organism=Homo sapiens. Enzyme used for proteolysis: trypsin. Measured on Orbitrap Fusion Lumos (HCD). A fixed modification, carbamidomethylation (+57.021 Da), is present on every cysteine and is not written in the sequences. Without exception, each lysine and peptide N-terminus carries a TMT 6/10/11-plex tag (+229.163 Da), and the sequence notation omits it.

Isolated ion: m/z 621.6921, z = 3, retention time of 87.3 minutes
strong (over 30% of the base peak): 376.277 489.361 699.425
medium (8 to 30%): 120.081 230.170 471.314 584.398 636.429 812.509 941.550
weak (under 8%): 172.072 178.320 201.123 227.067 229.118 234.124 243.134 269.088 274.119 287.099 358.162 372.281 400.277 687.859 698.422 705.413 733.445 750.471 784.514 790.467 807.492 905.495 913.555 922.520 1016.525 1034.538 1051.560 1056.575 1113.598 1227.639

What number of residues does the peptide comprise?
13 residues in total.

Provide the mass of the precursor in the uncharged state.
1862.054 Da; that is (m/z − 1.00728) times 3.

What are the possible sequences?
{"GLALDLEDGNFLK": "99%"}

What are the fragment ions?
[(120.081, "imm F"), (172.072, "internal GN"), (201.123, "internal LD-28"), (229.118, "internal LD"), (230.170, "intact tag"), (243.134, "internal LE"), (287.099, "internal DGN"), (358.162, "internal DLE"), (372.281, "a(2)"), (376.277, "y(1)"), (400.277, "b(2)"), (471.314, "b(3)"), (489.361, "y(2)"), (584.398, "b(4)"), (636.429, "y(3)"), (699.425, "b(5)"), (733.445, "y(4)-17"), (750.471, "y(4)"), (784.514, "a(6)"), (790.467, "y(5)-17"), (807.492, "y(5)"), (812.509, "b(6)"), (905.495, "y(6)-17"), (913.555, "a(7)"), (922.520, "y(6)"), (941.550, "b(7)"), (1034.538, "y(7)-17"), (1051.560, "y(7)"), (1056.575, "b(8)"), (1113.598, "b(9)"), (1227.639, "b(10)")]

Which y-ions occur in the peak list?
y1, y2, y3, y4, y5, y6 and y7.

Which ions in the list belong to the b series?
b2, b3, b4, b5, b6, b7, b8, b9 and b10.